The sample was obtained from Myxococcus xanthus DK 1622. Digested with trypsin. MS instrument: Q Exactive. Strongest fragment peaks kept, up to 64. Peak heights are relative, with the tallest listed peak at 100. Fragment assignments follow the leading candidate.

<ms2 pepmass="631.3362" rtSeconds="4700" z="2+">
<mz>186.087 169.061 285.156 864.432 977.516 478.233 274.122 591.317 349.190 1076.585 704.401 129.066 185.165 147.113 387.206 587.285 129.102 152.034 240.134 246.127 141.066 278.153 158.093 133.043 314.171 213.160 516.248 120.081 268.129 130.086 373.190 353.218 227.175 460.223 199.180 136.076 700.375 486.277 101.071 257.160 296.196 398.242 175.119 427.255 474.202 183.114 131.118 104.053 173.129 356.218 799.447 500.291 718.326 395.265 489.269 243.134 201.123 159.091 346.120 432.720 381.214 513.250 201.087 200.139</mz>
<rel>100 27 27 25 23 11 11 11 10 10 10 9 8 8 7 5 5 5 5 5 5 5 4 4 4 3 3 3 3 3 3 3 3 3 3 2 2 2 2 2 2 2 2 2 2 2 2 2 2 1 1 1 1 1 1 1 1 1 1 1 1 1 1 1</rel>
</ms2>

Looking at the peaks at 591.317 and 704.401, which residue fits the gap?
A residue mass of 113.084, that of leucine or isoleucine (L/I), matches the observed gap of 113.084.

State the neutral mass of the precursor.
Multiplying (m/z − 1.00728) by 2 gives a neutral mass of 1260.658 Da.

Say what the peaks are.
Imm-Q 101.071
Imm-M 104.053
y1-H2O 129.102
y1-NH3 130.086
Imm-C(cam) 133.043
y1 147.113
a2 158.093
b2-NH3 169.061
int. VL-CO 185.165
b2 186.087
int. II-CO 199.180
int. EA 201.087
int. VL 213.160
int. II 227.175
int. IE 243.134
int. LC(cam)-CO 246.127
a3 257.160
b3-NH3 268.129
int. LC(cam) 274.122
y2 278.153
b3 285.156
int. IEA 314.171
y3 349.190
int. IIE 356.218
int. VLC(cam) 373.190
b4-NH3 381.214
int. LC(cam)I 387.206
b4 398.242
int. IIEA 427.255
y7 2+ 432.720
y4-H2O 460.223
y4 478.233
int. VLC(cam)I 486.277
int. LC(cam)II 500.291
int. C(cam)IIE 516.248
y5 591.317
y6 704.401
y7 864.432
y8 977.516
y9 1076.585

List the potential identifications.
GQVLC(cam)IIEAMK (firm, 99%)

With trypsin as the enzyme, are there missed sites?
No.

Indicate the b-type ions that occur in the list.
b2, b3 and b4.